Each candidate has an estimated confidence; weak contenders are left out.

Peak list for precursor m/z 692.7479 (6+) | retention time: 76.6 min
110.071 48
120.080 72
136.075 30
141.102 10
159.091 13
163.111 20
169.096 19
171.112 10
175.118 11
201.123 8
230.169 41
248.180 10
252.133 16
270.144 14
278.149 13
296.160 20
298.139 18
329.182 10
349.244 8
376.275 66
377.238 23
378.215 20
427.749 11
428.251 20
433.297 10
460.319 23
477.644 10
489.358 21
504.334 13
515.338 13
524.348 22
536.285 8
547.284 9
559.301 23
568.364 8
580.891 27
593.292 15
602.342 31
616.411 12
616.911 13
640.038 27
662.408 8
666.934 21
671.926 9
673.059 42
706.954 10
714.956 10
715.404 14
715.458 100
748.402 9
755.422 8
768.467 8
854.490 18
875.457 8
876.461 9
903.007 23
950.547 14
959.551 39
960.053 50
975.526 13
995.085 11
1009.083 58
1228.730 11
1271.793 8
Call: [TMT6plex]-LATFWHYAK[TMT6plex]VELVPPTPAEIPTAIQSVK[TMT6plex]K[TMT6plex] - highly likely, 90%
Mass error: +1.6 ppm; Intensity explained: 72%; Backbone bonds with an ion: 12 of 28; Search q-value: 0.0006; From protein: ATP synthase F(0) complex subunit g, mitochondrial (Atp5mg, Q9CPQ8); Residues: 27-55; Protein's organism: Mus musculus; Order not fixed by the main ion series: L1-T3, W5-E11, P14-I20, S26-K28
Peak labels: y9²⁺ = 715.458; immonium F = 120.080; y1 = 376.275; b13²⁺ = 1009.083; b12²⁺ 13C = 960.053; immonium H = 110.071; b13³⁺ = 673.059; intact tag = 230.169; b12²⁺ = 959.551; b11³⁺ = 602.342; immonium Y = 136.075; y6²⁺ = 580.891; b12³⁺ = 640.038; b11²⁺ = 903.007; y4²⁺ = 460.319; y5²⁺ = 524.348; y8²⁺ = 666.934; internal PPT = 296.160; internal IQSV = 428.251; internal PA = 169.096; internal PAE = 298.139; internal TPA-H2O = 252.133; internal PPTPAE = 593.292; internal TPA = 270.144; b12-H2O²⁺ = 950.547; internal PPT-H2O = 278.149; b3 = 515.338; immonium W = 159.091; y7²⁺ 13C = 616.911; y7²⁺ = 616.411; internal PA-CO = 141.102; internal IQS = 329.182; b4 = 662.408

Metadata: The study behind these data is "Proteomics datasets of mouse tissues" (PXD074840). The biological material was derived from Mus musculus. Sample conditions: strain: C57BL/6N; sex: male and female mixed in TMT set. Proteins were cut into peptides with trypsin. Mass spectrometer: Orbitrap Exploris 240. Fragmentation method: HCD.